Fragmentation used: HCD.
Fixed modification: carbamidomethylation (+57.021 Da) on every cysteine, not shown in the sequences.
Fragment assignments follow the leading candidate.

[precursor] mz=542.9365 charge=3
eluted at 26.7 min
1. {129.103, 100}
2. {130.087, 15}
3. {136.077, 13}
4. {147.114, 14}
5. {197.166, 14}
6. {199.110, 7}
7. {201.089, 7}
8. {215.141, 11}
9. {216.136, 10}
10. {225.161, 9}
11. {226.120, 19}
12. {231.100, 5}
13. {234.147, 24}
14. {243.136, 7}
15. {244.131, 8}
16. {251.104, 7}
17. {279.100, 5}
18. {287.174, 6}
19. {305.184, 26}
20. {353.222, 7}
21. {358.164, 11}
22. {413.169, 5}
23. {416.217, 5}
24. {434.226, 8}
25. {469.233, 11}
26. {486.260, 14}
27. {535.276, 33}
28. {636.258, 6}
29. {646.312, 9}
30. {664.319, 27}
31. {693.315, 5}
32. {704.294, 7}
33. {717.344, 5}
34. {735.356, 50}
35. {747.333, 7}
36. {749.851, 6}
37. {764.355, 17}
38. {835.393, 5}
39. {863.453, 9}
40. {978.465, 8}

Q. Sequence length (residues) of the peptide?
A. The peptide has 14 residues.

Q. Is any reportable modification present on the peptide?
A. None to report.

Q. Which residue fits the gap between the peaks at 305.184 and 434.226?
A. They sit 129.042 apart, and that matches glutamate (E) (residue mass 129.043).

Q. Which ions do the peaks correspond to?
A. y1-H2O = 129.10, y1-NH3 = 130.09, imm. Y = 136.08, y1 = 147.11, internal-AE = 201.09, internal-LE-CO = 215.14, y2-H2O = 216.14, b2-NH3 = 225.16, internal-ET = 231.10, y2 = 234.15, internal-LE = 243.14, internal-DK = 244.13, internal-DY-CO = 251.10, internal-DY = 279.10, y3-H2O = 287.17, y3 = 305.18, b3-H2O = 353.22, internal-LED = 358.16, y4-H2O = 416.22, y4 = 434.23, b4-NH3 = 469.23, b4 = 486.26, y5 = 535.28, y6-H2O = 646.31, y6 = 664.32, y12²⁺ = 693.32, y7-H2O = 717.34, y7 = 735.36, y13²⁺ = 749.85, b6 = 764.36, y8 = 863.45

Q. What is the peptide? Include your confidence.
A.
#1 KLEDYDKAETEASK [0.99]

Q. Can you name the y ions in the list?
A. y1, y2, y3, y4, y5, y6, y7, y8, y12 and y13.

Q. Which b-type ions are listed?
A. b4 and b6.